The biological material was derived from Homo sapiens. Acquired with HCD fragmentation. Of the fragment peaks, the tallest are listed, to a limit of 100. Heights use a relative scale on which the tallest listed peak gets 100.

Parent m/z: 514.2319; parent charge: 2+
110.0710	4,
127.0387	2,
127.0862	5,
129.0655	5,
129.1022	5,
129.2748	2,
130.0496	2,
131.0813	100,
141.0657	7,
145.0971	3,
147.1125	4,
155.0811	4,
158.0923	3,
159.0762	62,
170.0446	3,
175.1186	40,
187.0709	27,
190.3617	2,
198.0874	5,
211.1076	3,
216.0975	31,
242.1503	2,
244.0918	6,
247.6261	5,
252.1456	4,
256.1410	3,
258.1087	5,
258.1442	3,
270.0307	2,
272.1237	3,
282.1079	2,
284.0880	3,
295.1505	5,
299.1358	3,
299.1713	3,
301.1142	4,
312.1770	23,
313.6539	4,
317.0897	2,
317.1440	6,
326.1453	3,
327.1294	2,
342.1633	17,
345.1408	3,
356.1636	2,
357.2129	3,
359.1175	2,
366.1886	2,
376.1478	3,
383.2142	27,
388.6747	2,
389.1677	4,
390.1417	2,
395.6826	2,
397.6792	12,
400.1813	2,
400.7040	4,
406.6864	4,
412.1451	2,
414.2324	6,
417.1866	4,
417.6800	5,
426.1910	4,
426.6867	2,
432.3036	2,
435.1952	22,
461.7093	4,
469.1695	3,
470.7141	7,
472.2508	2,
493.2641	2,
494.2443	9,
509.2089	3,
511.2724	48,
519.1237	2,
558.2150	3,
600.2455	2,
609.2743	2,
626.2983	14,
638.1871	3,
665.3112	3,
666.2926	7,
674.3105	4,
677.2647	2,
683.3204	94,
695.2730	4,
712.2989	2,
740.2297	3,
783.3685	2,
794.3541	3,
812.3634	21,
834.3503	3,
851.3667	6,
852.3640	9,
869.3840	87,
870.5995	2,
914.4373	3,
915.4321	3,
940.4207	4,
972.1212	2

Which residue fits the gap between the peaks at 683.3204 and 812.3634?
The step is 129.0430; glutamate (E) has residue mass 129.0426 and matches it.

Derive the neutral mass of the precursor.
1026.449 Da = 2 × (m/z − 1.00728).

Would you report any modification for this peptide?
Negative.

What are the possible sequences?
SAGEGDQAHR (99%)

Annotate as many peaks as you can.
175.1186 is y1 +R | 312.1770 is y2 +H | 383.2142 is y3 +A | 511.2724 is y4 +Q | 626.2983 is y5 +D | 313.6539 is y5++ | 683.3204 is y6 +G | 342.1633 is y6++ | 812.3634 is y7 +E | 406.6864 is y7++ | 869.3840 is y8 +G | 435.1952 is y8++ | 940.4207 is y9 +A | 470.7141 is y9++ | 159.0762 is b2 +SA | 216.0975 is b3 +G | 345.1408 is b4 +E | 158.0923 is y1-NH3 | 295.1505 is y2-NH3 | 366.1886 is y3-NH3 | 493.2641 is y4-H2O | 494.2443 is y4-NH3 | 609.2743 is y5-NH3 | 665.3112 is y6-H2O | 666.2926 is y6-NH3 | 794.3541 is y7-H2O | 397.6792 is y7-H2O++ | 851.3667 is y8-H2O | 852.3640 is y8-NH3 | 426.1910 is y8-H2O++ | 426.6867 is y8-NH3++ | 461.7093 is y9-H2O++ | 141.0657 is b2-H2O | 198.0874 is b3-H2O | 327.1294 is b4-H2O | 131.0813 is a2 | 317.1440 is a4 | 129.0655 is internal AG | 187.0709 is internal GE | 244.0918 is internal DQ | 258.1087 is internal AGE | 301.1142 is internal GDQ | 359.1175 is internal GEGD | 110.0710 is imm(H)

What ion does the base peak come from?
The ion a2 accounts for m/z 131.0813: the first 2 residues (SA), charge 1+, minus CO.

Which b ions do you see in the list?
b2, b3 and b4.

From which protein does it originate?
Synemin (SYNM, O15061), residues 1508 to 1517.

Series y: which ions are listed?
y1, y2, y3, y4, y5, y6, y7, y8 and y9.